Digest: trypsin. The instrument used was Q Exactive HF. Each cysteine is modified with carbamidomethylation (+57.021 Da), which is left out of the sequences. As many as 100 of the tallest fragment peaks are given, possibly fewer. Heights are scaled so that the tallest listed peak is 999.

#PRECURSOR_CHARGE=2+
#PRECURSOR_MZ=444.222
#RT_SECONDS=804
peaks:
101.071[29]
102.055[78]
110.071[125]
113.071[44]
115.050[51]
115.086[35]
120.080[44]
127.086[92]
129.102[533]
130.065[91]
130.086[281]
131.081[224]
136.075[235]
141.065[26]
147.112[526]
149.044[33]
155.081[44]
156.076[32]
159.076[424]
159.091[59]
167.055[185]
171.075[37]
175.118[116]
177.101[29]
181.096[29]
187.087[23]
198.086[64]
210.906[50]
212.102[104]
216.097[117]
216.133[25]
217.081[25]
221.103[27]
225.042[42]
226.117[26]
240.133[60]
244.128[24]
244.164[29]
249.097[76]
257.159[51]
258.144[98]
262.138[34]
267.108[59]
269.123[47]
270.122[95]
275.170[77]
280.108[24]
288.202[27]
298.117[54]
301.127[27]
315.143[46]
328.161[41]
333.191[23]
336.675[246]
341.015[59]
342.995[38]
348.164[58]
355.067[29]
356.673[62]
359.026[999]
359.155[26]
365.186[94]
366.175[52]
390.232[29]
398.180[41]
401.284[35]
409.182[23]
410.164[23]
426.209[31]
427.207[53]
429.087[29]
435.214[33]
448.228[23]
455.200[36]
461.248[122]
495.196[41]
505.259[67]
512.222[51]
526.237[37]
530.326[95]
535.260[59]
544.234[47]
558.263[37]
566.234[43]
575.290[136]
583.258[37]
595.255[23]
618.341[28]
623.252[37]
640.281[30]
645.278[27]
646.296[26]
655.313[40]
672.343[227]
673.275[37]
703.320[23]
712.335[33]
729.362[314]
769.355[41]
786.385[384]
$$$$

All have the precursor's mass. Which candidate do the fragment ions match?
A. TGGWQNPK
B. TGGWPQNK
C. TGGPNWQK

C fits best. Matched b and y ions stand at 9 for A, 8 for B and 11 for C.

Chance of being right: 99%
Peak assignments: 101.071 (immonium Q), 115.050 (internal-GG), 127.086 (internal-GP-CO), 129.102 (y1-H2O), 130.086 (y1-NH3), 131.081 (a2), 141.065 (b2-H2O), 147.112 (y1), 155.081 (internal-GP), 159.076 (b2), 159.091 (immonium W), 198.086 (b3-H2O), 212.102 (internal-PN), 216.097 (b3), 257.159 (y2-H2O), 258.144 (y2-NH3), 269.123 (internal-GPN), 275.170 (y2), 301.127 (internal-NW), 315.143 (internal-WQ), 328.161 (y5-NH3^2), 336.675 (y5^2), 356.673 (y6-NH3^2), 365.186 (y6^2), 398.180 (internal-PNW), 409.182 (b5-H2O), 410.164 (b5-NH3), 435.214 (precursor-H2O^2), 455.200 (internal-GPNW), 461.248 (y3), 526.237 (internal-PNWQ), 558.263 (y4-NH3), 575.290 (y4), 595.255 (b6-H2O), 655.313 (y5-NH3), 672.343 (y5), 712.335 (y6-NH3), 729.362 (y6), 769.355 (y7-NH3), 786.385 (y7)